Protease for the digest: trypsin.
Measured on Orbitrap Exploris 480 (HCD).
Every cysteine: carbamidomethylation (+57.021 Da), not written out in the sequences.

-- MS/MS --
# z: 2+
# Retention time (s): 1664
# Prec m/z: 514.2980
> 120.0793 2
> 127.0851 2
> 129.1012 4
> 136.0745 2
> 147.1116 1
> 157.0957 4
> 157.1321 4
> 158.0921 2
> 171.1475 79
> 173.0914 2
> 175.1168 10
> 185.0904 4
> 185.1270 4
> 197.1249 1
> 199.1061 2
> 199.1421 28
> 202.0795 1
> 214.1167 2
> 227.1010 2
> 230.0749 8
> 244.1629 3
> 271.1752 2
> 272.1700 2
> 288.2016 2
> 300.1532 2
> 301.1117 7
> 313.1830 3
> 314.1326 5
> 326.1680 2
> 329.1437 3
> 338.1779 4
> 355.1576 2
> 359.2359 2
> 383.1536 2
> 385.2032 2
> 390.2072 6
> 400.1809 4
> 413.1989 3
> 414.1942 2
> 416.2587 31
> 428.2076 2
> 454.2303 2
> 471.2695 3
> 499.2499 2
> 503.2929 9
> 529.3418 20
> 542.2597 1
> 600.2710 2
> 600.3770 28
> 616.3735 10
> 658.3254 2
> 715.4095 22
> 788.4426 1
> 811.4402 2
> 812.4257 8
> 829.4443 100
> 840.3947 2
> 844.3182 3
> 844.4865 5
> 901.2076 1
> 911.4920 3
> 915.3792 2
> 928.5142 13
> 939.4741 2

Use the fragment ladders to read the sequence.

Precursor m/z 514.2980 at 2+ works out to 1026.581 Da neutral mass.

y ions, from the C-terminus, starting at water plus a proton (19.018):
y1 175.1168: +156.0990 = R
y2 288.2016: +113.0848 = L/I
y3 359.2359: +71.0343 = A
y4 416.2587: +57.0228 = G
y5 529.3418: +113.0831 = L/I
y6 600.3770: +71.0352 = A
y7 715.4095: +115.0325 = D
y8 829.4443: +114.0348 = N
y9 928.5142: +99.0699 = V
The last y ion falls 99.07 short of MH+, which corresponds to V

From the N-terminus, the b series, with one proton (1.007) as its origin:
b2 199.1421: +198.1348 = perhaps V + V
b3 313.1830: +114.0409 = N
b4 428.2076: +115.0246 = D
b5 499.2499: +71.0423 = A

The sequence assigned to this spectrum is VVNDAIGALR, and its computed mass is 1026.582 Da. The mass differences alone cannot distinguish L from I.

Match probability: 99%
Matched peaks:
829.4443: y8
171.1475: a2
416.2587: y4
600.3770: y6
199.1421: b2
715.4095: y7
529.3418: y5
928.5142: y9
175.1168: y1
812.4257: y8-NH3
230.0749: int. ND
301.1117: int. NDA
400.1809: int. VNDA
157.1321: int. AI-CO
185.1270: int. AI
911.4920: y9-NH3
329.1437: int. VND
313.1830: b3
359.2359: y3
271.1752: y2-NH3
288.2016: y2
428.2076: b4
214.1167: int. VN
158.0921: y1-NH3
811.4402: y8-H2O
499.2499: b5
414.1942: int. NDAI
300.1532: int. DAI
202.0795: int. ND-CO